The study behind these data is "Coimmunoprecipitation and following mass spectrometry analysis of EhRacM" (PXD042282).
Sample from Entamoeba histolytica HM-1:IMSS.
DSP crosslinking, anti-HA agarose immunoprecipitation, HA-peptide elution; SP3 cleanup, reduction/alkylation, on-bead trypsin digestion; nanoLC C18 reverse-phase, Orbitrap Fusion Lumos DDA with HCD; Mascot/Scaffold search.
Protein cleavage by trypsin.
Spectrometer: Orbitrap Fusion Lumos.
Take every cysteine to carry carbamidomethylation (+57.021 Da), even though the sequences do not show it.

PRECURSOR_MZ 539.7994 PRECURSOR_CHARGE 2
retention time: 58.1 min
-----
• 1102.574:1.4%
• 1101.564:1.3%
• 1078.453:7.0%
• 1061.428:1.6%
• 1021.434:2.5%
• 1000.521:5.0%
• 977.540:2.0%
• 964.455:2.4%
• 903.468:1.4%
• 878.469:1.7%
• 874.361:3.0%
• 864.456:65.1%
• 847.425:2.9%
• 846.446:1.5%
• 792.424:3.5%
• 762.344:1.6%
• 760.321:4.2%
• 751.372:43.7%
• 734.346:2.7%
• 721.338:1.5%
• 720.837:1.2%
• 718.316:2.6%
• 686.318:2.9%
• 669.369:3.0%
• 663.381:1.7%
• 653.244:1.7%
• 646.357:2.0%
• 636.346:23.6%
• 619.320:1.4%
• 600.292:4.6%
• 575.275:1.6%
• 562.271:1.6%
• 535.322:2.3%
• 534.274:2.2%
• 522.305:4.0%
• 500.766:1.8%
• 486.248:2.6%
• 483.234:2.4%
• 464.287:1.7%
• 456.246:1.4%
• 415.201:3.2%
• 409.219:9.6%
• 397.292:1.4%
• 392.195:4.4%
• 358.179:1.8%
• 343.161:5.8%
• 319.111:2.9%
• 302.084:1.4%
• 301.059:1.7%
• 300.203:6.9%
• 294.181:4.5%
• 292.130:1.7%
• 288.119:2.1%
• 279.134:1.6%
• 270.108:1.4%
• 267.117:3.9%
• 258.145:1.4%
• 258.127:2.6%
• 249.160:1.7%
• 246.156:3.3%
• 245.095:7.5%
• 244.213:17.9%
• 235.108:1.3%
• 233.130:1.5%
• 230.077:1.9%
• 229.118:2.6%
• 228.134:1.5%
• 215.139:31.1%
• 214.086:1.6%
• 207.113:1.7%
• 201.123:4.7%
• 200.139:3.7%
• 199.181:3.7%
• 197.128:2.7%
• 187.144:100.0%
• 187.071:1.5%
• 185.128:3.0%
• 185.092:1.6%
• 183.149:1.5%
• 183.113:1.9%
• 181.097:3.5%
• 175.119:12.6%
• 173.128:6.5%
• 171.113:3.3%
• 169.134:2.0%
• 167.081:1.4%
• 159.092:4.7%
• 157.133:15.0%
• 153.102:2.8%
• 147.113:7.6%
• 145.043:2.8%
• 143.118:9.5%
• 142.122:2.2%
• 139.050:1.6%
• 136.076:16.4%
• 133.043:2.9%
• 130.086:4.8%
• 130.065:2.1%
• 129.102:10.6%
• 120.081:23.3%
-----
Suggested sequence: TLIDNIYAR
Conf.: very high
Formula: C48H79N13O15
Cleavages seen: 8 of 8
From protein: Ribosome biogenesis regulatory protein (EHI_098810, C4M883)
Residues: 48-56
Protein's organism: Entamoeba histolytica
Fragment ions:
175.119 → y1
246.156 → y2
409.219 → y3
522.305 → y4
636.346 → y5
751.372 → y6
864.456 → y7
977.540 → y8
215.139 → b2
392.195 → y3-NH3
619.320 → y5-NH3
734.346 → y6-NH3
846.446 → y7-H2O
847.425 → y7-NH3
197.128 → b2-H2O
187.144 → a2
200.139 → internal-NI-CO
201.123 → internal-ID-CO
207.113 → internal-YA-CO
228.134 → internal-NI
229.118 → internal-ID
230.077 → internal-DN
235.108 → internal-YA
343.161 → internal-IDN
456.246 → internal-LIDN
136.076 → imm(Y)